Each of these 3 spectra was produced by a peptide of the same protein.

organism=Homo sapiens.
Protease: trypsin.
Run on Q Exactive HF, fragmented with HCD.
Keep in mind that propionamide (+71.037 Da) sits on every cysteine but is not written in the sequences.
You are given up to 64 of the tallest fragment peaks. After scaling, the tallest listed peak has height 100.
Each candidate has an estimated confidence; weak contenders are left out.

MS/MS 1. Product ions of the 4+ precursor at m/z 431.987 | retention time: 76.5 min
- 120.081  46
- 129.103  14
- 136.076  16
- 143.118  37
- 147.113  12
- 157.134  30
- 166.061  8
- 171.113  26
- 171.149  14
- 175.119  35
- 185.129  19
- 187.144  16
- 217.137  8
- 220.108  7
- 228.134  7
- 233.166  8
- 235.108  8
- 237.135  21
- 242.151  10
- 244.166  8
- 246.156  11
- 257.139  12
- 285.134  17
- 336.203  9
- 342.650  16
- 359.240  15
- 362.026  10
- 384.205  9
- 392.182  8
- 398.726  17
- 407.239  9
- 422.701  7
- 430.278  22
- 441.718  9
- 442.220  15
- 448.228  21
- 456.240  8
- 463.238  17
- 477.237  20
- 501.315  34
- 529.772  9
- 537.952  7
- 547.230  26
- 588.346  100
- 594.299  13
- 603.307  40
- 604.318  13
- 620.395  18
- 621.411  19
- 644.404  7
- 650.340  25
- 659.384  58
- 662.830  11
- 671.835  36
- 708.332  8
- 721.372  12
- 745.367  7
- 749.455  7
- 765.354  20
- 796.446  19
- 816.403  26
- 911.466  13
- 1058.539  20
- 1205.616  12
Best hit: LAVVHFFDHASAALAR
Reliability: almost certain
Alternative assignments: none found
Peak assignments:
- 120.081  46 F immonium
- 129.103  14 unknown
- 136.076  16 unknown
- 143.118  37 int AV-CO
- 147.113  12 unknown
- 157.134  30 a2
- 166.061  8 unknown
- 171.113  26 int AV
- 171.149  14 unknown
- 175.119  35 y1
- 185.129  19 b2
- 187.144  16 unknown
- 217.137  8 unknown
- 220.108  7 unknown
- 228.134  7 unknown
- 233.166  8 unknown
- 235.108  8 unknown
- 237.135  21 int VH
- 242.151  10 unknown
- 244.166  8 unknown
- 246.156  11 y2
- 257.139  12 int HF-CO
- 285.134  17 int HF
- 336.203  9 int VVH
- 342.650  16 unknown
- 359.240  15 y3
- 362.026  10 unknown
- 384.205  9 int VHF
- 392.182  8 unknown
- 398.726  17 y8^2
- 407.239  9 int AVVH
- 422.701  7 unknown
- 430.278  22 y4
- 441.718  9 unknown
- 442.220  15 unknown
- 448.228  21 y12^3
- 456.240  8 y9^2
- 463.238  17 unknown
- 477.237  20 unknown
- 501.315  34 y5
- 529.772  9 y10^2
- 537.952  7 y15^3
- 547.230  26 int HFFD
- 588.346  100 y6
- 594.299  13 y11-H2O^2
- 603.307  40 y11^2
- 604.318  13 unknown
- 620.395  18 unknown
- 621.411  19 unknown
- 644.404  7 unknown
- 650.340  25 unknown
- 659.384  58 y7
- 662.830  11 y12-H2O^2
- 671.835  36 y12^2
- 708.332  8 unknown
- 721.372  12 y13^2
- 745.367  7 unknown
- 749.455  7 unknown
- 765.354  20 unknown
- 796.446  19 y8
- 816.403  26 unknown
- 911.466  13 y9
- 1058.539  20 y10
- 1205.616  12 y11

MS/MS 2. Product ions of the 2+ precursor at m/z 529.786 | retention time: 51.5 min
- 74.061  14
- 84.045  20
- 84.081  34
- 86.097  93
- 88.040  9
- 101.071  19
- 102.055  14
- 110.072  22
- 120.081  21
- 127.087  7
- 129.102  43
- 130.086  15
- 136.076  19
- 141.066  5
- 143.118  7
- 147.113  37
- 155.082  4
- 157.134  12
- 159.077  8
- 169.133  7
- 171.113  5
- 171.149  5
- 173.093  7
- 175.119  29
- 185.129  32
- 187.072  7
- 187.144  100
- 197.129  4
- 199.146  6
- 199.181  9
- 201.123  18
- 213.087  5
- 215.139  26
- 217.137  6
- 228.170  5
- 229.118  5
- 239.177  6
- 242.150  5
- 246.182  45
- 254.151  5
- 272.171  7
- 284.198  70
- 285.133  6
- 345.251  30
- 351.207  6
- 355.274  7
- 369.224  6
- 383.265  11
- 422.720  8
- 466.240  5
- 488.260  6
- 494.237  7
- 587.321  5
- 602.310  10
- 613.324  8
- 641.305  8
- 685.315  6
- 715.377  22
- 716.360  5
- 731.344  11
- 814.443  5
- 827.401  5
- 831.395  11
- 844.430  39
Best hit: TILENHFGK
Reliability: almost certain
Alternative assignments: none found
Peak assignments:
- 74.061  14 a1
- 84.045  20 E-H2O immonium
- 84.081  34 K-NH3 immonium
- 86.097  93 L/I immonium
- 88.040  9 unknown
- 101.071  19 unknown
- 102.055  14 E immonium
- 110.072  22 H immonium
- 120.081  21 F immonium
- 127.087  7 unknown
- 129.102  43 y1-H2O
- 130.086  15 y1-NH3
- 136.076  19 unknown
- 141.066  5 unknown
- 143.118  7 unknown
- 147.113  37 y1
- 155.082  4 unknown
- 157.134  12 unknown
- 159.077  8 unknown
- 169.133  7 unknown
- 171.113  5 unknown
- 171.149  5 unknown
- 173.093  7 unknown
- 175.119  29 unknown
- 185.129  32 unknown
- 187.072  7 unknown
- 187.144  100 a2
- 197.129  4 b2-H2O
- 199.146  6 unknown
- 199.181  9 unknown
- 201.123  18 unknown
- 213.087  5 unknown
- 215.139  26 b2
- 217.137  6 unknown
- 228.170  5 unknown
- 229.118  5 unknown
- 239.177  6 unknown
- 242.150  5 unknown
- 246.182  45 unknown
- 254.151  5 unknown
- 272.171  7 unknown
- 284.198  70 unknown
- 285.133  6 unknown
- 345.251  30 unknown
- 351.207  6 y3
- 355.274  7 unknown
- 369.224  6 unknown
- 383.265  11 unknown
- 422.720  8 y7^2
- 466.240  5 unknown
- 488.260  6 y4
- 494.237  7 int LENH
- 587.321  5 unknown
- 602.310  10 y5
- 613.324  8 unknown
- 641.305  8 unknown
- 685.315  6 unknown
- 715.377  22 unknown
- 716.360  5 unknown
- 731.344  11 y6
- 814.443  5 unknown
- 827.401  5 y7-NH3
- 831.395  11 unknown
- 844.430  39 y7

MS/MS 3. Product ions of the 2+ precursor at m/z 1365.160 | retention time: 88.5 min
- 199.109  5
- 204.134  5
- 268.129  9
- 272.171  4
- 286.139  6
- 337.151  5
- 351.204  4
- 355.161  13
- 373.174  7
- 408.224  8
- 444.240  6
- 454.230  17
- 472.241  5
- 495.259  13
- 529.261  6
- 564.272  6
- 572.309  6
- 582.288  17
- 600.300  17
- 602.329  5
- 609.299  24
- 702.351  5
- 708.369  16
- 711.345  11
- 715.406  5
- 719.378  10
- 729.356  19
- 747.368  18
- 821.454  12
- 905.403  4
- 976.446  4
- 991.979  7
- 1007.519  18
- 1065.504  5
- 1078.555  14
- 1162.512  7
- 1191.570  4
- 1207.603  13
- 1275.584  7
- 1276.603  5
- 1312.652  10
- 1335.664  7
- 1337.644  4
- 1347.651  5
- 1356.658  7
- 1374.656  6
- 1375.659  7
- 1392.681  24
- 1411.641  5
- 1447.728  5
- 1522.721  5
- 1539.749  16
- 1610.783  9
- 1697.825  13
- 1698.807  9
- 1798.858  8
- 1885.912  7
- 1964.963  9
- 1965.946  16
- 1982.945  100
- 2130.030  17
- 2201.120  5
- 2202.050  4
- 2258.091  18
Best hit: SPTSVGAFPSTSAFGQEAGEIVNSGFGK
Reliability: almost certain
Alternative assignments: none found
Peak assignments:
- 199.109  5 int PT
- 204.134  5 y2
- 268.129  9 b3-H2O
- 272.171  4 unknown
- 286.139  6 b3
- 337.151  5 unknown
- 351.204  4 y3
- 355.161  13 b4-H2O
- 373.174  7 b4
- 408.224  8 y4
- 444.240  6 unknown
- 454.230  17 b5-H2O
- 472.241  5 b5
- 495.259  13 y5
- 529.261  6 b6
- 564.272  6 unknown
- 572.309  6 a7
- 582.288  17 b7-H2O
- 600.300  17 b7
- 602.329  5 unknown
- 609.299  24 y6
- 702.351  5 unknown
- 708.369  16 y7
- 711.345  11 unknown
- 715.406  5 unknown
- 719.378  10 a8
- 729.356  19 b8-H2O
- 747.368  18 b8
- 821.454  12 y8
- 905.403  4 unknown
- 976.446  4 unknown
- 991.979  7 y20^2
- 1007.519  18 y10
- 1065.504  5 y21^2
- 1078.555  14 y11
- 1162.512  7 unknown
- 1191.570  4 unknown
- 1207.603  13 y12
- 1275.584  7 unknown
- 1276.603  5 unknown
- 1312.652  10 y27-H2O^2
- 1335.664  7 y13
- 1337.644  4 b14
- 1347.651  5 unknown
- 1356.658  7 parent-NH3^2
- 1374.656  6 y14-H2O
- 1375.659  7 y14-NH3
- 1392.681  24 y14
- 1411.641  5 unknown
- 1447.728  5 unknown
- 1522.721  5 b16
- 1539.749  16 y15
- 1610.783  9 y16
- 1697.825  13 y17
- 1698.807  9 unknown
- 1798.858  8 y18
- 1885.912  7 y19
- 1964.963  9 y20-H2O
- 1965.946  16 y20-NH3
- 1982.945  100 y20
- 2130.030  17 y21
- 2201.120  5 unknown
- 2202.050  4 unknown
- 2258.091  18 y23

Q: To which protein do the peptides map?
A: Germinal-center associated nuclear protein (MCM3AP, O60318).